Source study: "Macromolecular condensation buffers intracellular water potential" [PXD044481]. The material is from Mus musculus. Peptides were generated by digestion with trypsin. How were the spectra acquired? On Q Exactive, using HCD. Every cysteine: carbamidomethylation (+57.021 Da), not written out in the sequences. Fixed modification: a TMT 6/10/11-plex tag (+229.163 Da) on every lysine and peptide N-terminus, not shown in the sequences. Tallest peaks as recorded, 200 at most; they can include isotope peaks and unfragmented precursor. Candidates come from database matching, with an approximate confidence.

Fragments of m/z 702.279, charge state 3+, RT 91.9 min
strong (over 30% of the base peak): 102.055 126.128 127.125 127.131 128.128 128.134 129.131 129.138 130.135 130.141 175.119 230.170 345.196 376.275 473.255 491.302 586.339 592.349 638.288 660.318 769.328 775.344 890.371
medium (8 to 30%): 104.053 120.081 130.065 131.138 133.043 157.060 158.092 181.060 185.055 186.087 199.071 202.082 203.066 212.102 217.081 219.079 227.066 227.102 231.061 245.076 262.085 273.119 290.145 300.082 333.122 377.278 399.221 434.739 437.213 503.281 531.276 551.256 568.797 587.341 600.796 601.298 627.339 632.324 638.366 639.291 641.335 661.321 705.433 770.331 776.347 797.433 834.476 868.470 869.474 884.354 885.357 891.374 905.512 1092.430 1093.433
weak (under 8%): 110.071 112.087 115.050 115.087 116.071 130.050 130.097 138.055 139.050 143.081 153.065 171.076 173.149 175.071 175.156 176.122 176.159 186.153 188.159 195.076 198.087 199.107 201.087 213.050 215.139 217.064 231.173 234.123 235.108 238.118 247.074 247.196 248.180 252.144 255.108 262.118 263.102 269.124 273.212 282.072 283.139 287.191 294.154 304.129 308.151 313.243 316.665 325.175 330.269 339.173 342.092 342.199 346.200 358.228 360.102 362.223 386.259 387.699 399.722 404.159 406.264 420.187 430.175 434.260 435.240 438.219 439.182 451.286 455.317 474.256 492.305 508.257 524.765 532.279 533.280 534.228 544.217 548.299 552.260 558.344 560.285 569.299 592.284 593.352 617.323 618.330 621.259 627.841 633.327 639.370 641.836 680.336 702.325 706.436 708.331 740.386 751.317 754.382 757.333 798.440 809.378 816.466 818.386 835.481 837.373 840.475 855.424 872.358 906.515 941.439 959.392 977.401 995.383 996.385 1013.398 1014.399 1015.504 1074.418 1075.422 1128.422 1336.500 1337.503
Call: DWEDDSDEDMSNFDR, probability 0.99
Matched intensity: 55%
Bonds covered: 14 of 14
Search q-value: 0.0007
Fragment assignments:
  102.06 imm(E)
  104.05 imm(M)
  112.09 imm(R-NH3)
  120.08 imm(F)
  126.13 reporter ion
  127.13 reporter ion
  127.13 reporter ion
  128.13 reporter ion
  128.13 reporter ion
  129.13 reporter ion
  129.14 reporter ion
  130.14 reporter ion
  130.14 reporter ion
  131.14 reporter ion
  158.09 y1-NH3
  175.12 y1
  176.12 y1 13C
  230.17 tag ion
  231.17 tag ion 13C
  273.12 y2-NH3
  290.15 y2
  333.12 int(MSN)
  342.09 int(EDD-H2O)
  345.20 b1
  346.20 b1 13C
  360.10 int(EDD)
  420.19 y3-NH3
  437.21 y3
  438.22 y3 13C
  503.28 a2
  531.28 b2
  532.28 b2 13C
  534.23 y4-NH3
  551.26 y4
  552.26 y4 13C
  621.26 y5-NH3
  632.32 a3
  633.33 a3 13C
  638.29 y5
  639.29 y5 13C
  660.32 b3
  661.32 b3 13C
  751.32 y6-H2O
  757.33 b4-H2O
  769.33 y6
  770.33 y6 13C
  775.34 b4
  776.35 b4 13C
  872.36 b5-H2O
  884.35 y7
  885.36 y7 13C
  890.37 b5
  891.37 b5 13C
  959.39 b6-H2O
  977.40 b6
  995.38 y8-H2O
  996.39 y8-H2O 13C
  1013.40 y8
  1014.40 y8 13C
  1074.42 b7-H2O
  1075.42 b7-H2O 13C
  1092.43 b7
  1093.43 b7 13C
  1128.42 y9
  1336.50 b9
  1337.50 b9 13C
Probably mixed in: QDLPNAM(+15.99)NAAEITDK (3+), giving y1 376.28, b2 473.26, y2 491.30, b3 586.34, y3 592.35, y4 705.43, b5 797.43, y5 834.48, b6 868.47, y6 905.51, b7 1015.50